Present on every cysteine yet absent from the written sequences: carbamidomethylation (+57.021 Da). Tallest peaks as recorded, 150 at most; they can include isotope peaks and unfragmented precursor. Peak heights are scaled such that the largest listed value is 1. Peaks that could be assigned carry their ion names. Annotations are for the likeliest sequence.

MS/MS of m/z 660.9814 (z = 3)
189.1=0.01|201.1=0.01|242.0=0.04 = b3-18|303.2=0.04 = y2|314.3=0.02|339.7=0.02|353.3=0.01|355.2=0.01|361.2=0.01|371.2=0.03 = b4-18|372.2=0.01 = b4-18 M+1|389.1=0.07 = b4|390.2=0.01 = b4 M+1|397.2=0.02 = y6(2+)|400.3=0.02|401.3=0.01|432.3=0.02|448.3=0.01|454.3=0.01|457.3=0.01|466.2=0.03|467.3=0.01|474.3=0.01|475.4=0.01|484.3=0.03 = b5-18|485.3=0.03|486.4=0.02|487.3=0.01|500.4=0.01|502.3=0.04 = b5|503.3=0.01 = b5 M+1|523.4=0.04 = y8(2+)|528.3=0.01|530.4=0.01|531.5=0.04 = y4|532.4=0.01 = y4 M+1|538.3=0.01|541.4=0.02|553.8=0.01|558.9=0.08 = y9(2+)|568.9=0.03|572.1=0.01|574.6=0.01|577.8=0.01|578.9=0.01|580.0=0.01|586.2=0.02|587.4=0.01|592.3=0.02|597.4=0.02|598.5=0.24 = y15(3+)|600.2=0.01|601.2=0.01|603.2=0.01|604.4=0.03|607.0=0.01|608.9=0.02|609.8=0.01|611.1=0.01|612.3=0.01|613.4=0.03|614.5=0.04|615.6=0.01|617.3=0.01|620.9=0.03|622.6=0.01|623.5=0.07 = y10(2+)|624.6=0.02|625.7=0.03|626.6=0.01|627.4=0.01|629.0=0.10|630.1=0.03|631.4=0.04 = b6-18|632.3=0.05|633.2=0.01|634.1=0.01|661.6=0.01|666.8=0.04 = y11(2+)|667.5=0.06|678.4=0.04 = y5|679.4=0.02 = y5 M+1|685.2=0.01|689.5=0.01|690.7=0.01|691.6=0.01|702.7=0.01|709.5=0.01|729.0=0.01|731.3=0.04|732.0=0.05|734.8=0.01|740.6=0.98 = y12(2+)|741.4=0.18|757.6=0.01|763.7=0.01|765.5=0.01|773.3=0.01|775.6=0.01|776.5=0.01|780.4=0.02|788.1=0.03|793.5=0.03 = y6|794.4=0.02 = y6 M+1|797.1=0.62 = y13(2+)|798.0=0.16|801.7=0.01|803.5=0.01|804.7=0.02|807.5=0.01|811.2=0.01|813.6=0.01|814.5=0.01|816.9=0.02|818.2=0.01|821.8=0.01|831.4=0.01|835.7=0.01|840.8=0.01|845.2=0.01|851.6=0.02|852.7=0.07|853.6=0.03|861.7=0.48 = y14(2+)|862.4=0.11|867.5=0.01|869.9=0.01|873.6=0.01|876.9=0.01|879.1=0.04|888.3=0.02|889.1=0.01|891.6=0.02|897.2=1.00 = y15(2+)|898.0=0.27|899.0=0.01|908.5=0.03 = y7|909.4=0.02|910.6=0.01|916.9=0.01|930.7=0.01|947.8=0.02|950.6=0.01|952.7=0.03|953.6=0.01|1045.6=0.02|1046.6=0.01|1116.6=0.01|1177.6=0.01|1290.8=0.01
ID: STAEIFSEAHDDFVEKR
Probability: 99%
PTMs: none; Theoretical neutral mass: 1979.9225 Da; Precursor mass error: -0.1 ppm; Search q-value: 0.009; Source protein: Phospholipid-transporting ATPase DRS2 (DRS2, P39524); Location: 282-298; Peptide ends: one end was not made by the enzyme; Order not shown by the fragments: S1-T2, V14-E15, K16-R17

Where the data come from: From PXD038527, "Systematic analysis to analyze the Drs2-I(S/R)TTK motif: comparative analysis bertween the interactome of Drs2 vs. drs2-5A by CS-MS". Derived from Saccharomyces cerevisiae. The study examines which proteins bind the ISTTK motif in the N-terminal tail of the yeast flippase Drs2. GFP pull-downs after in vivo DSSO crosslinking compare the interactome of Drs2-GFP with that of the drs2-5A-GFP mutant (ISTTK replaced by AAAAA). Conditions of this sample: material: cells; treatment: DSSO crosslinking 2.5 mM; extract: GFP-Trap pull-down. Proteins were cut into peptides with trypsin. Fragment spectra were generated by CID and measured on LTQ Orbitrap Velos. Expect fragment mass errors of up to 0.5 m/z.